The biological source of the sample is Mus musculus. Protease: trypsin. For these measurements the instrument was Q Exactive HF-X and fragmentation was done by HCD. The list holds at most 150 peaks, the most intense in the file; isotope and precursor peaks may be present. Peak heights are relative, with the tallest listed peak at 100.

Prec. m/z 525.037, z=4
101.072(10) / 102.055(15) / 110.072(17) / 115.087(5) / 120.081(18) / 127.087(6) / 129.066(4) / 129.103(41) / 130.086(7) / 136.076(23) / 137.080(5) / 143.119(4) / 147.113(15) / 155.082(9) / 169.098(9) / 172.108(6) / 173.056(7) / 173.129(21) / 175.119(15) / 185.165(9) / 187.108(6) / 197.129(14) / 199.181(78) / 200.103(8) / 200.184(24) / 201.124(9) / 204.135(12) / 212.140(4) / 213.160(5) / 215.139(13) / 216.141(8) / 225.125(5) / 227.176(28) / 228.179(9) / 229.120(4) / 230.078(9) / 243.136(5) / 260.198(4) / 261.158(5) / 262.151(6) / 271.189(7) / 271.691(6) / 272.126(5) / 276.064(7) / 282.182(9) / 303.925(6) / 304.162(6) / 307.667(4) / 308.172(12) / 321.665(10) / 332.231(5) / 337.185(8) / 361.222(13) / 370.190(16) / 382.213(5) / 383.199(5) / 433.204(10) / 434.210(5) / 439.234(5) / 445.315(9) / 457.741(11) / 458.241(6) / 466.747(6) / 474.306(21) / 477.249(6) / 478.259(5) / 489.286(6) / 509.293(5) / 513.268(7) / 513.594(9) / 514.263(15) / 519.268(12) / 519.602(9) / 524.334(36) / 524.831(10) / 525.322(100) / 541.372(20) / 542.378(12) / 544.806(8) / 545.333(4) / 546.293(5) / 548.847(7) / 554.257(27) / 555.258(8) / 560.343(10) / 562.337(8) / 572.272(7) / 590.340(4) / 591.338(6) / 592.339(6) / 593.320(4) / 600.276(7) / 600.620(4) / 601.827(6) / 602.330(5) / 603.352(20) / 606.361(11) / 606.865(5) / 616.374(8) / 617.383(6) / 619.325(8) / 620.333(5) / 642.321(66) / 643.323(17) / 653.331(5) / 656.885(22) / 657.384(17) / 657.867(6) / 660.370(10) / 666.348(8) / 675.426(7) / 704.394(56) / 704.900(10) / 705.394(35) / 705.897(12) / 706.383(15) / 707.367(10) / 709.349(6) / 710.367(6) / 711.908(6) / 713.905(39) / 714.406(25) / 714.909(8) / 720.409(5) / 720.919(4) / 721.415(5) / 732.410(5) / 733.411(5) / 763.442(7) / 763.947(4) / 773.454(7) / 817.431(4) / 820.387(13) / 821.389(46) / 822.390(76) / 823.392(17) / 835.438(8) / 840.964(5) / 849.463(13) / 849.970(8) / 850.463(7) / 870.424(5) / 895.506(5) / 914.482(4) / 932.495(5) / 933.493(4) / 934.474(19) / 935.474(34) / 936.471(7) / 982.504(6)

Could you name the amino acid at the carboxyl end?
Lysine, written K.

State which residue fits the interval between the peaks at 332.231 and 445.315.
A difference of 113.084 is observed; it matches leucine or isoleucine (L/I), residue mass 113.084.

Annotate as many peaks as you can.
* 147.113 = y1
* 204.135 = y2
* 332.231 = y3
* 445.315 = y4
* 560.343 = y5
* 548.847 = y10 2+
* 606.361 = y11 2+
* 656.885 = y12 2+
* 713.905 = y13 2+
* 763.442 = y14 2+
* 509.293 = y14 3+
* 849.463 = y16 2+
* 200.103 = b2
* 572.272 = b6
* 129.103 = y1-H2O
* 130.086 = y1-NH3
* 187.108 = y2-NH3
* 382.213 = b4-H2O
* 439.234 = b5-H2O
* 554.257 = b6-H2O
* 653.331 = b7-H2O
* 101.072 = a1
* 172.108 = a2
* 555.258 = b6-H2O isotope
* 606.865 = y11 2+ isotope
* 657.384 = y12 2+ isotope
* 714.406 = y13 2+ isotope
* 714.909 = y13 2+ 2nd isotope
* 763.947 = y14 2+ isotope
* 849.970 = y16 2+ isotope

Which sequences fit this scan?
QATVGDVNTDRPGLLDLKGK
Estimated probability: 99%
Likely also present: ERLDQPMTEIVSR, 3+, precursor 525.27. Ions: y1 175.119, y2 262.151, y3 361.222, y4 474.306, b4 514.263, y5 603.352, b5 642.321, y6 704.394, y7 835.438, y8 932.495